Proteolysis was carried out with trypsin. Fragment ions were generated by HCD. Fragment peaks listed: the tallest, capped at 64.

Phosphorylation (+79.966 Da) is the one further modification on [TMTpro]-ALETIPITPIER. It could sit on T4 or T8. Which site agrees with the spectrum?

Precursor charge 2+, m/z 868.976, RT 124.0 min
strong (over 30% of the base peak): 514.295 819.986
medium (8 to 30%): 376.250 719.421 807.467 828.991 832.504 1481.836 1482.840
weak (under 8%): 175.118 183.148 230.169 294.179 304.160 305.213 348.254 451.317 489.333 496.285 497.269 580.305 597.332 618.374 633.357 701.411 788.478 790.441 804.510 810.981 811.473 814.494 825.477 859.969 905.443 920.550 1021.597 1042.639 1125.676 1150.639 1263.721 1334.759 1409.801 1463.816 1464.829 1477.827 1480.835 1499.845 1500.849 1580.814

Answer: T8 ([TMTpro]-ALETIPIT[Phospho]PIER). The ions b4 at 719.421, b5 at 832.504 and y7 at 905.443 fit T8 and not T4.

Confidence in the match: 0.99
Peak assignments: y1 = 175.118 | y2 = 304.160 | cleaved tag = 305.213 | a1 = 348.254 | b1 = 376.250 | b2 = 489.333 | y4-H2O = 496.285 | y4-NH3 = 497.269 | y4 = 514.295 | y5-H3PO4 = 597.332 | b3 = 618.374 | b4-H2O = 701.411 | b4 = 719.421 | a5 = 804.510 | y7-H3PO4 = 807.467 | b5-H2O = 814.494 | parent-H3PO4²⁺ = 819.986 | b5 = 832.504 | parent-H2O²⁺ = 859.969 | y7 = 905.443 | y8-H3PO4 = 920.550 | y9-H3PO4 = 1021.597 | b7 = 1042.639 | b8-H3PO4 = 1125.676 | y10-H3PO4 = 1150.639 | y11-H3PO4 = 1263.721